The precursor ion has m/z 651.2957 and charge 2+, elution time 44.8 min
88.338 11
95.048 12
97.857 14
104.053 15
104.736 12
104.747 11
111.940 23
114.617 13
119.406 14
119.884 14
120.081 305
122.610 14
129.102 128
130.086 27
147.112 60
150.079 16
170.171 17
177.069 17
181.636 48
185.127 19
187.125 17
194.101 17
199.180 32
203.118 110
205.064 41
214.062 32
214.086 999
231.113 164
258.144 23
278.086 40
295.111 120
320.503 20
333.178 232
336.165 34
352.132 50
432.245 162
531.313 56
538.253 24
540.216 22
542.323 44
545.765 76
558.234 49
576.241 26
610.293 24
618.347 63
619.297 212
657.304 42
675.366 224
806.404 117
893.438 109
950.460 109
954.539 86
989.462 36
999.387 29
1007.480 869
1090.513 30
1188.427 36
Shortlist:
1. FM(ox)GGSMGSVVGEK [high, 99%]
Modified residues: oxidation on M2
Chemical formula: C54H88N14O19S2
Bond coverage: 10 of 12
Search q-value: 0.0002
Protein match: Acetyl-coenzyme A carboxylase carboxyl transferase subunit beta, chloroplastic (accD, P56765)
Protein positions: 331-343
Organism: Arabidopsis thaliana
Precursor neutral mass: 1300.577 Da
Order taken from the database: F1-M2, G11-E12
Fragment ions:
* 1007.48 = y11
* 120.08 = imm(F)
* 333.18 = y3
* 675.37 = y7
* 619.30 = p-CH4SO++
* 231.11 = b2-CH4SO
* 432.25 = y4
* 129.10 = y1-H2O
* 295.11 = b2
* 806.40 = y8
* 950.46 = y10
* 893.44 = y9
* 618.35 = y6
* 147.11 = y1
* 531.31 = y5
* 352.13 = b3
* 205.06 = int(M(ox)G)
* 989.46 = y11-H2O
* 1090.51 = y12-CH4SO
* 130.09 = y1-NH3
* 258.14 = y2-H2O
* 177.07 = int(M(ox)G-CO)
* 104.05 = imm(M)

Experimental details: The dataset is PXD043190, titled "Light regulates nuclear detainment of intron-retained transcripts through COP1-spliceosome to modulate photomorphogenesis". The biological material was derived from Arabidopsis thaliana. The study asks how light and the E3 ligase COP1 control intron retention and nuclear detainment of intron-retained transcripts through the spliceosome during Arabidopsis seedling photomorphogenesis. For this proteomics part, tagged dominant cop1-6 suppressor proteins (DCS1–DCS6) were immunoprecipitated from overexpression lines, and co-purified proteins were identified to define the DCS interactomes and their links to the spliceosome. Experimental condition: genotype: DCS3 overexpression (HA tag); treatment: immunoprecipitation bait DCS3 (HA tag). enzyme=trypsin. Acquisition details: instrument Orbitrap Fusion, fragmentation HCD.